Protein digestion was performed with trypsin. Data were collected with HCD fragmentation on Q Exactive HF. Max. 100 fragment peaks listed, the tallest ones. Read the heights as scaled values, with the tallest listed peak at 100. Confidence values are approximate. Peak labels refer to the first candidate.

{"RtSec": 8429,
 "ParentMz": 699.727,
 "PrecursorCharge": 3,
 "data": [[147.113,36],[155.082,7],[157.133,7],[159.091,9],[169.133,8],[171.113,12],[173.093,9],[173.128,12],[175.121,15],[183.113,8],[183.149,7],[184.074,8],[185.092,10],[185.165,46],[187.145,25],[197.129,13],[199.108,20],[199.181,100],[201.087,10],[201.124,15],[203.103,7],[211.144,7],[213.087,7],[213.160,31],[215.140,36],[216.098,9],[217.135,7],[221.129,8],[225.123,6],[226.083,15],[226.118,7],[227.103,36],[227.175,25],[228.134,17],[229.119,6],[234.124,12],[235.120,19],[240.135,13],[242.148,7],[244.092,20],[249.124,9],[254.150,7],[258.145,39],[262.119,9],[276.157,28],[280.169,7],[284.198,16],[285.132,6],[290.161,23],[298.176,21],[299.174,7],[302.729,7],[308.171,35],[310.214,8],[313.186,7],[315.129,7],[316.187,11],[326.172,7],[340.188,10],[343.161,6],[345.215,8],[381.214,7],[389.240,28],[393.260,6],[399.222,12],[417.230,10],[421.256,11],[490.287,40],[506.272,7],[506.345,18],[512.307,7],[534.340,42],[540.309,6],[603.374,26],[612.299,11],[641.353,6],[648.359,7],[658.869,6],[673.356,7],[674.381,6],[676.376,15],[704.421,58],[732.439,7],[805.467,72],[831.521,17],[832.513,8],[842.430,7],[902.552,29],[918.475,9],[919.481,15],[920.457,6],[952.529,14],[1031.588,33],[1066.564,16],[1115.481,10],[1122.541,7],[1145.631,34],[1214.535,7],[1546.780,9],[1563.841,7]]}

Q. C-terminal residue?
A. K, that is, lysine.

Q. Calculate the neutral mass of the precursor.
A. 2096.159 Da, i.e. (m/z − 1.00728) × 3.

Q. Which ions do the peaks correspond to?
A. 147.11 = y_1+ +K; 276.16 = y_2+ +E; 389.24 = y_3+ +L; 490.29 = y_4+ +T; 603.37 = y_5+ +L; 704.42 = y_6+ +T; 805.47 = y_7+ +T; 952.53 = y_8+ +F; 1066.56 = y_9+ +N; 1563.84 = y_14+; 227.18 = b_2+ +LI; 284.20 = b_3+ +G; 534.34 = b_5+ +IH; 732.44 = b_7+ +PT; 831.52 = b_8+ +V; 902.55 = b_9+ +A; 1031.59 = b_10+ +E; 1145.63 = b_11+ +N; 258.15 = y_2-H2O+; 1546.78 = y_14-NH3+; 842.43 = y_15-NH3++; 199.18 = a_2+; 506.35 = a_5+; 171.11 = int. IG; 173.09 = int. AE-CO; 173.13 = int. TV-CO; 183.11 = int. TV-H2O; 185.09 = int. TT-H2O; 187.15 = int. TL-CO; 197.13 = int. TL-H2O; 199.11 = int. PT; 201.09 = int. AE; 201.12 = int. TV; 203.10 = int. TT; 215.14 = int. TL; 216.10 = int. EN-CO; 221.13 = int. FT-CO; 226.08 = int. EN-H2O; 234.12 = int. NF-CO; 235.12 = int. HP; 244.09 = int. EN; 249.12 = int. FT; 262.12 = int. NF; 298.18 = int. PTV; 308.17 = int. GIH; 315.13 = int. AEN; 316.19 = int. TTL; 421.26 = int. IGIH; 612.30 = int. PTVAEN

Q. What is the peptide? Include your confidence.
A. LIGIHPTVAENFTTLTLEK (99%)

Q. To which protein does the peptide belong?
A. Thioredoxin reductase 1 (trxr-1, Q17745, Caenorhabditis elegans), residues 635 to 653.

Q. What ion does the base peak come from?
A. m/z 199.181 is a_2+: the first 2 residues (LI), charge 1+, minus CO.